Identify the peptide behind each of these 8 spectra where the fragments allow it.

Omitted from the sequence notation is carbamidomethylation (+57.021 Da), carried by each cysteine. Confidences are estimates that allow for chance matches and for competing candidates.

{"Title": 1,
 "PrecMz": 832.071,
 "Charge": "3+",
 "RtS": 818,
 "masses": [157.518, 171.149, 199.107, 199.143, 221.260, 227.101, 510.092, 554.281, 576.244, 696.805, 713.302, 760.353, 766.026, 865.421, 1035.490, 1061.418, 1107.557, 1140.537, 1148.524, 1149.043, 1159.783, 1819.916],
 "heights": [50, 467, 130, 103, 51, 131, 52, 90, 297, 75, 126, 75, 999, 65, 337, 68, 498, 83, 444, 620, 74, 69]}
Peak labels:
- 576.244: y5
- 713.302: y6 +H
- 1107.557: y10
- 554.281: y10²⁺
- 1035.490: y18²⁺
- 1148.524: y20²⁺ +PE
- 766.026: y20³⁺
- 199.143: b2 +VV
- 171.149: a2
- 199.107: int(PE-CO)
- 227.101: int(PE)
Likeliest peptide: VVPESQCQTETKPLAIHPCGDK, probability 60%

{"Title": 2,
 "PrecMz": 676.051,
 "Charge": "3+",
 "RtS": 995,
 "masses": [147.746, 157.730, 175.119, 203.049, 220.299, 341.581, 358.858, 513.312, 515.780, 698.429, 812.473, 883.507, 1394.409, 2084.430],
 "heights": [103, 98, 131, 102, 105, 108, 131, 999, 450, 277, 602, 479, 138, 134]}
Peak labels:
- 175.119: y1 +R
- 513.312: y4 +PQI
- 698.429: y6 +GK
- 812.473: y7 +N
- 883.507: y8 +A
- 515.780: b8²⁺
Likeliest peptide: KRLVLCMELANGKPQIR, probability 90%
Modified residues: only the fixed ones
Molecular formula: C87H156N28O23S2
Calculated monoisotopic mass: 2025.1340 Da
Protein match: ADAMTS-like protein 2 (Adamtsl2, Q7TSK7)
Stretches of unproven order: K1-E8, G12-K13, P14-I16

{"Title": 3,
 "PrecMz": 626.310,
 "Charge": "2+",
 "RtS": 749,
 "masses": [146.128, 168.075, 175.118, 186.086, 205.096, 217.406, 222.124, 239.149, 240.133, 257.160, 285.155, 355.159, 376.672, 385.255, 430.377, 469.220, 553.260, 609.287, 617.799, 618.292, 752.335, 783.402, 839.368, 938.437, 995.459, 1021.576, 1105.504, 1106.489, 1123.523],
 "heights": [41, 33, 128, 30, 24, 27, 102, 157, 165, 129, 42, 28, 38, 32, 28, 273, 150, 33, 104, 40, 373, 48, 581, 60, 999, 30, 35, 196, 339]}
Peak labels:
- 175.118: y1 +R
- 469.220: y3 +MY
- 752.335: y6 +PAD
- 376.672: y6²⁺
- 839.368: y7 +S
- 938.437: y8 +V
- 995.459: y9 +G
- 1123.523: y10 +Q
- 257.160: b2 +KQ
- 783.402: b8
- 1105.504: y10-H2O
- 1106.489: y10-NH3
- 553.260: y10-H2O²⁺
- 239.149: b2-H2O
- 240.133: b2-NH3
- 617.799: precursor-NH3²⁺
- 186.086: int(QG)
- 285.155: int(QGV)
Likeliest peptide: KQGVSPADMYR, probability 99%
Modified residues: none
Molecular formula: C53H86N16O17S
Calculated monoisotopic mass: 1250.6078 Da
Protein match: ADAMTS-like protein 2 (Adamtsl2, Q7TSK7)
Stretches of unproven order: P6-D8, M9-Y10

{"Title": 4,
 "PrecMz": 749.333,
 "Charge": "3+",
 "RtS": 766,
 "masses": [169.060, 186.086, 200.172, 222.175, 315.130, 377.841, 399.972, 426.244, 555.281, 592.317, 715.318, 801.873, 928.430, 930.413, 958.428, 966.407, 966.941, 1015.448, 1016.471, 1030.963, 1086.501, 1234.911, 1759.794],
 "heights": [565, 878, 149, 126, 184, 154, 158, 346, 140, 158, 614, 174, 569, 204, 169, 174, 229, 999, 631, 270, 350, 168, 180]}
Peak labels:
- 426.244: y4
- 555.281: y5 +E
- 715.318: y6 +C
- 928.430: y9 +GGV
- 1015.448: y10 +S
- 1086.501: y11 +A
- 1030.963: y19²⁺
- 186.086: b2 +GQ
- 315.130: b3 +E
- 169.060: b2-NH3
Likeliest peptide: GQESNEVCKQASGGVCEGPPR, probability 90%
Modified residues: only the fixed ones
Molecular formula: C88H144N30O35S2
Calculated monoisotopic mass: 2244.9852 Da
Protein match: ADAMTS-like protein 2 (Adamtsl2, Q7TSK7)
Stretches of unproven order: G1-Q2, S4-Q10, G13-V15, G18-R21

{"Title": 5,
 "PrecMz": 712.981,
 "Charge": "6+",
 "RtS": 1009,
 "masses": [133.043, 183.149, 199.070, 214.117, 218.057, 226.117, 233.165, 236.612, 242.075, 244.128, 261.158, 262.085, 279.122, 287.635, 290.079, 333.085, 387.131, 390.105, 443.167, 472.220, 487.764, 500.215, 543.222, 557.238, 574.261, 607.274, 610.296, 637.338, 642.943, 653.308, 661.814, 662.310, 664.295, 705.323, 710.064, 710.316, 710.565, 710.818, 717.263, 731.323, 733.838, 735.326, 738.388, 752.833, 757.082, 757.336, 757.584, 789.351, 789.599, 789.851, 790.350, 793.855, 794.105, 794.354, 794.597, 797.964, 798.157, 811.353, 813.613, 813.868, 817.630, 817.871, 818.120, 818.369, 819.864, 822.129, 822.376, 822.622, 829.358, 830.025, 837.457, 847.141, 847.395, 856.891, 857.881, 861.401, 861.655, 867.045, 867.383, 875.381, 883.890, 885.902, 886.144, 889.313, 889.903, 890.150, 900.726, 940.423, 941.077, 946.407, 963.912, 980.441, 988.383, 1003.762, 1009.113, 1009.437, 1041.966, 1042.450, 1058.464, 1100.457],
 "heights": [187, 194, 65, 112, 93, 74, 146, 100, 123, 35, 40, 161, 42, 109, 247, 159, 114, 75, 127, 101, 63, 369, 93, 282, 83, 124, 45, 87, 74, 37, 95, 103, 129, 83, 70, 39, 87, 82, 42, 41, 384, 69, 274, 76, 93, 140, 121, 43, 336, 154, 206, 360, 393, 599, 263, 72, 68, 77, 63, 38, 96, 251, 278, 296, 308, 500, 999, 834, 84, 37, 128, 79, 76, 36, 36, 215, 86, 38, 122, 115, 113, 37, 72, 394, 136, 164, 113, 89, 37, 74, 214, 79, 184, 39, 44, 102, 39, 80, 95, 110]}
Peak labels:
- 637.338: y5
- 738.388: y6 +T
- 837.457: y7 +V
- 487.764: y8²⁺ +H
- 661.814: y11²⁺ +SCT
- 705.323: y12²⁺ +S
- 733.838: y13²⁺ +G
- 819.864: y15²⁺ +GD
- 883.890: y16²⁺ +Q
- 963.912: y17²⁺ +C
- 642.943: y17³⁺
- 1041.966: y19²⁺ +GV
- 829.358: y22³⁺ +DKC
- 867.045: y23³⁺ +L
- 900.726: y24³⁺ +T
- 946.407: y25³⁺ +H
- 1009.113: y27³⁺ +ST
- 290.079: b2 +CE
- 387.131: b3 +P
- 500.215: b4 +I
- 557.238: b5 +G
- 717.263: b6 +C
- 889.313: b8 +DG
- 988.383: b9 +V
- 1100.457: b30³⁺
- 653.308: y11-NH3²⁺
- 811.353: y15-NH3²⁺
- 875.381: y16-NH3²⁺
- 133.043: a1
- 262.085: a2
- 472.220: a4
- 333.085: int(GCD)
- 390.105: int(GCDG)
- 543.222: int(PIGCD)
- 662.310: y11²⁺ M+1
Likeliest peptide: CEPIGCDGVLFSTHTLDKCGVCQGDGSSCTHVTGNYRK, probability 99%
Modified residues: only the fixed ones
Molecular formula: C174H274N54O62S5
Calculated monoisotopic mass: 4271.8551 Da
Protein match: ADAMTS-like protein 2 (Adamtsl2, Q7TSK7)
Stretches of unproven order: C1-E2, D7-G8, L10-F11, S12-T13, D17-C19, G20-V21, G24-D25, S28-T30, G34-K38

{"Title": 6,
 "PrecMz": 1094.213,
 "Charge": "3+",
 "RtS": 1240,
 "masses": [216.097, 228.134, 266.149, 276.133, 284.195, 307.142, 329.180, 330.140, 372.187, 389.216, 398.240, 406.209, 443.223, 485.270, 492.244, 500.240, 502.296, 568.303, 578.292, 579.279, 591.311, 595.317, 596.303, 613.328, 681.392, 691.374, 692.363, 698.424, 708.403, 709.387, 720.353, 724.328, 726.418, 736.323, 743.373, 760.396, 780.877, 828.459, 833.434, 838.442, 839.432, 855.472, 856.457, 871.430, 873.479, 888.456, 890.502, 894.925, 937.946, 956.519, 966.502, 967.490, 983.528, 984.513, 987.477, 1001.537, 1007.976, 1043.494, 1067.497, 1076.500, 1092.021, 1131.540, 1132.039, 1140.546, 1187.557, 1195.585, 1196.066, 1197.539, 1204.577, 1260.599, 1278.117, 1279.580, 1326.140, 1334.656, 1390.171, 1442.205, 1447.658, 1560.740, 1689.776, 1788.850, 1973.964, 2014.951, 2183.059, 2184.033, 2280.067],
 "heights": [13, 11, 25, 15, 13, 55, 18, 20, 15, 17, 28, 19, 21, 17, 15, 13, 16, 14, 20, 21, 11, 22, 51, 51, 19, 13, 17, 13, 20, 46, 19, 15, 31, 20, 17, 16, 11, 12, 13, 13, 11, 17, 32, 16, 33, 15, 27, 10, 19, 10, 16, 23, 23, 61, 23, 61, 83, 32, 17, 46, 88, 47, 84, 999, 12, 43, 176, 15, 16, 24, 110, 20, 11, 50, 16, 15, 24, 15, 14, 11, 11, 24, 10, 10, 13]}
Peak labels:
- 307.142: y2 +CK
- 406.209: y3 +V
- 736.323: y6 +SNE
- 1447.658: y13
- 724.328: y13²⁺
- 1560.740: y14 +L
- 780.877: y14²⁺
- 1689.776: y15 +E
- 1788.850: y16 +V
- 894.925: y16²⁺
- 2014.951: y18 +PE
- 1007.976: y18²⁺
- 1043.494: y19²⁺ +A
- 2183.059: y20 +P
- 1092.021: y20²⁺
- 2280.067: y21 +P
- 1140.546: y21²⁺
- 1204.577: y22²⁺ +Q
- 1278.117: y23²⁺ +F
- 1334.656: y24²⁺ +L
- 1442.205: y26²⁺ +SQ
- 284.195: b3 +LGL
- 398.240: b4 +N
- 485.270: b5 +S
- 613.328: b6 +Q
- 726.418: b7 +L
- 873.479: b8 +F
- 1001.537: b9 +Q
- 1131.540: y21-H2O²⁺
- 1132.039: y21-NH3²⁺
- 1195.585: y22-H2O²⁺
- 1196.066: y22-NH3²⁺
- 1326.140: y24-NH3²⁺
- 1390.171: y25-NH3²⁺
- 595.317: b6-H2O
- 596.303: b6-NH3
- 708.403: b7-H2O
- 709.387: b7-NH3
- 855.472: b8-H2O
- 856.457: b8-NH3
- 983.528: b9-H2O
- 984.513: b9-NH3
- 216.097: int(SQ)
- 228.134: int(LN)
- 266.149: int(PPA)
- 276.133: int(FQ)
- 329.180: int(SQL)
- 330.140: int(NSQ)
- 372.187: int(GLNS)
- 389.216: int(QLF)
- 443.223: int(LNSQ)
- 492.244: int(PPAPE)
- 591.311: int(PPAPEV)
Likeliest peptide: LGLNSQLFQPPAPEVELGPSRGQESNEVCK, probability 99%
Modified residues: only the fixed ones
Molecular formula: C141H226N40O48S
Calculated monoisotopic mass: 3279.6194 Da
Protein match: ADAMTS-like protein 2 (Adamtsl2, Q7TSK7)
Stretches of unproven order: L1-L3, P13-E14, G18-E24, S25-E27, C29-K30

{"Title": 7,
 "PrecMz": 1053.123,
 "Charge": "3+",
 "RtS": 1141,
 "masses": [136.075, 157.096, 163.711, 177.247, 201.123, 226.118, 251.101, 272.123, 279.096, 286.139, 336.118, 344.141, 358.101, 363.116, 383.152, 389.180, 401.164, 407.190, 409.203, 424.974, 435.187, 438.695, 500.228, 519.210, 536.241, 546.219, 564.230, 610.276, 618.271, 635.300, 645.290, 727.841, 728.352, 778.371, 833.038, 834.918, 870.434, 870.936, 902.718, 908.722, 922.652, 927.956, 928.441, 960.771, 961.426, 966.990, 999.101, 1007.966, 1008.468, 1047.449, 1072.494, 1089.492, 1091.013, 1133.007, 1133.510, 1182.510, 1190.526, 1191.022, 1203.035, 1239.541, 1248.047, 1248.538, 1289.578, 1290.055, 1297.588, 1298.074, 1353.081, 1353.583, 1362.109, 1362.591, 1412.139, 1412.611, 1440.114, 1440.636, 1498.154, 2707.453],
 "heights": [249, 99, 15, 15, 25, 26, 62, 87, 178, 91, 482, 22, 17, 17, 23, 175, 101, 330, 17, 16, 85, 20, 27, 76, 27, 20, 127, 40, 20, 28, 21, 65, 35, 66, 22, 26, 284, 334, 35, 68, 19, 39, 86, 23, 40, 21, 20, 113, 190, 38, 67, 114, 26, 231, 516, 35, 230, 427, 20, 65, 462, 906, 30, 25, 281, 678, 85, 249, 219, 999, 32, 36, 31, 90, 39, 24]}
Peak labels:
- 610.276: y5
- 438.695: y7²⁺ +HE
- 1072.494: y9 +PV
- 727.841: y12²⁺ +RPE
- 778.371: y13²⁺ +T
- 834.918: y14²⁺ +L
- 870.434: y15²⁺ +A
- 927.956: y16²⁺ +D
- 1007.966: y17²⁺ +C
- 1089.492: y18²⁺ +Y
- 1133.007: y19²⁺ +S
- 1190.526: y20²⁺ +D
- 1248.047: y21²⁺ +D
- 1297.588: y22²⁺ +V
- 1362.109: y23²⁺ +E
- 1440.114: y25²⁺ +GV
- 279.096: b2 +YD
- 336.118: b3 +G
- 435.187: b4 +V
- 564.230: b5 +E
- 1239.541: y21-NH3²⁺
- 1353.081: y23-H2O²⁺
- 1353.583: y23-NH3²⁺
- 546.219: b5-H2O
- 645.290: b6-H2O
- 251.101: a2
- 407.190: a4
- 1047.449: precursor-NH3³⁺
- 272.123: int(DGV)
- 286.139: int(GVE)
- 401.164: int(DGVE)
- 136.075: Y immonium
- 870.936: y15²⁺ M+1
- 1008.468: y17²⁺ M+1
- 1133.510: y19²⁺ M+1
- 1191.022: y20²⁺ M+1
Likeliest peptide: YDGVEVDDSYCDALTRPEPVHEFCAGR, probability 99%
Modified residues: only the fixed ones
Molecular formula: C134H197N37O48S2
Calculated monoisotopic mass: 3156.3553 Da
Protein match: ADAMTS-like protein 2 (Adamtsl2, Q7TSK7)
Stretches of unproven order: Y1-D2, R16-E18, P19-V20, H21-E22, F23-R27

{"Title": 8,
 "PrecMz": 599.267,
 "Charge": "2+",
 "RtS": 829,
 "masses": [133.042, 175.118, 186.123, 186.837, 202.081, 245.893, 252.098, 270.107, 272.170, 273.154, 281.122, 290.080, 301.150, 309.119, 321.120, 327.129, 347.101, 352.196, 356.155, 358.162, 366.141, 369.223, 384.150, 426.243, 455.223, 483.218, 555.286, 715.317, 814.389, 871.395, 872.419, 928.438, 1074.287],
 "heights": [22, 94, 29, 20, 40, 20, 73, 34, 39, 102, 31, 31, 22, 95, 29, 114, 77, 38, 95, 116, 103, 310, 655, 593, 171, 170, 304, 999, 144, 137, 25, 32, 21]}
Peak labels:
- 175.118: y1 +R
- 272.170: y2 +P
- 369.223: y3 +P
- 426.243: y4 +G
- 555.286: y5 +E
- 715.317: y6 +C
- 358.162: y6²⁺
- 814.389: y7 +V
- 270.107: b3 +[Gln->pyro-Glu]-QAS
- 327.129: b4 +G
- 384.150: b5 +G
- 483.218: b6 +V
- 352.196: y3-NH3
- 252.098: b3-H2O
- 309.119: b4-H2O
- 366.141: b5-H2O
- 356.155: a5
- 455.223: a6
- 202.081: int(SGG)
- 290.080: int(CE)
- 301.150: int(SGGV)
- 347.101: int(CEG)
- 133.042: C(cam) immonium
Likeliest peptide: [Gln->pyro-Glu]-QASGGVCEGPPR, probability 99%
Modified residues: cyclisation to pyroglutamate on the N-terminus
Molecular formula: C48H76N16O18S
Calculated monoisotopic mass: 1196.5244 Da
Protein match: ADAMTS-like protein 2 (Adamtsl2, Q7TSK7)
Stretches of unproven order: Q1-S3

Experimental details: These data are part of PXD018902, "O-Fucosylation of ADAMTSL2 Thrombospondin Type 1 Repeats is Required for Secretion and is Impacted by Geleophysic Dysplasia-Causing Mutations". The sample was prepared from Mus musculus. Experimental condition: strain: HEK293T (expression host); material: purified recombinant ADAMTSL2-Myc-6xHis protein. The protease used was trypsin. Fragmentation: HCD; instrument: Q Exactive.